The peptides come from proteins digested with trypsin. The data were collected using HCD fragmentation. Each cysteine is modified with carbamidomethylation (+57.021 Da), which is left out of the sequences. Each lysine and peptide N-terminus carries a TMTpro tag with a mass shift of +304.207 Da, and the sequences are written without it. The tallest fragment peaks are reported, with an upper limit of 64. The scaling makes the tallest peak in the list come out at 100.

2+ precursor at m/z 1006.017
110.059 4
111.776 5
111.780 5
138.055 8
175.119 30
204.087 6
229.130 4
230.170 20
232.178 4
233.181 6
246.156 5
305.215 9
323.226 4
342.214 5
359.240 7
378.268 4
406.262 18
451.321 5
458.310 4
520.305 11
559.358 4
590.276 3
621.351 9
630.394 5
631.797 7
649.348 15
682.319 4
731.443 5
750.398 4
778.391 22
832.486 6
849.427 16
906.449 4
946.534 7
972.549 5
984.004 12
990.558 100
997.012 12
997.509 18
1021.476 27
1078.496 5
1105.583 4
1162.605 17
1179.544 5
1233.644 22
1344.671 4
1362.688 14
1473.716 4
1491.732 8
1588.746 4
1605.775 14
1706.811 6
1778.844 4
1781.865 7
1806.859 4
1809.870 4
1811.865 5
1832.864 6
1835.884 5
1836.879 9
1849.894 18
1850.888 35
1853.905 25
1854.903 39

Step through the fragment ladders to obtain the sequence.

Precursor: m/z 1006.017; charge: 2+; neutral mass: 2010.019 Da.

y ions in order from the C-terminus, measured from water plus a proton (19.018):
y1 175.119: +156.101 = R
y2 246.156: +71.037 = A
y3 359.240: +113.084 = L/I
y4 458.310: +99.070 = V
y5 559.358: +101.048 = T
y6 630.394: +71.036 = A
y7 731.443: +101.049 = T
y8 832.486: +101.043 = T
y10 990.558: +158.072 = a gap that may be A + S, or G + T (this step gives no order)
y11 1105.583: +115.025 = D
y12 1162.605: +57.022 = G
y13 1233.644: +71.039 = A
y14 1362.688: +129.044 = E
y15 1491.732: +129.044 = E
y16 1605.775: +114.043 = N
The last y ion falls 405.25 short of MH+, which corresponds to T with the terminal +304.21

Starting from a proton (1.007), the b series reads from the N-terminus:
b1 406.262: +405.255 = T with the terminal +304.21
b2 520.305: +114.043 = N
b3 649.348: +129.043 = E
b4 778.391: +129.043 = E
b5 849.427: +71.036 = A
b6 906.449: +57.022 = G
b7 1021.476: +115.027 = D
b8 1078.496: +57.020 = G
b9 1179.544: +101.048 = T

Answer: the peptide is TNEEAGDGTTTATVLAR, with calculated mass 2010.019 Da. The ladders do not distinguish L from I.

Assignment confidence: 99%
Marked peaks: 990.558 [y10]; 175.119 [y1]; 1021.476 [b7]; 1233.644 [y13]; 778.391 [b4]; 997.509 [p-NH3++]; 406.262 [b1]; 1162.605 [y12]; 849.427 [b5]; 649.348 [b3]; 1362.688 [y14]; 1605.775 [y16]; 997.012 [p-H2O++]; 520.305 [b2]; 305.215 [whole tag]; 621.351 [a3]; 1491.732 [y15]; 359.240 [y3]; 832.486 [y8]; 1179.544 [b9]; 731.443 [y7]; 630.394 [y6]; 1078.496 [b8]; 972.549 [y10-H2O]; 246.156 [y2]; 342.214 [y3-NH3]; 458.310 [y4]; 559.358 [y5]; 750.398 [a4]; 378.268 [a1]; 229.130 [y2-NH3]; 1344.671 [y14-H2O]; 1105.583 [y11]; 906.449 [b6]; 1588.746 [y16-NH3]; 1473.716 [y15-H2O]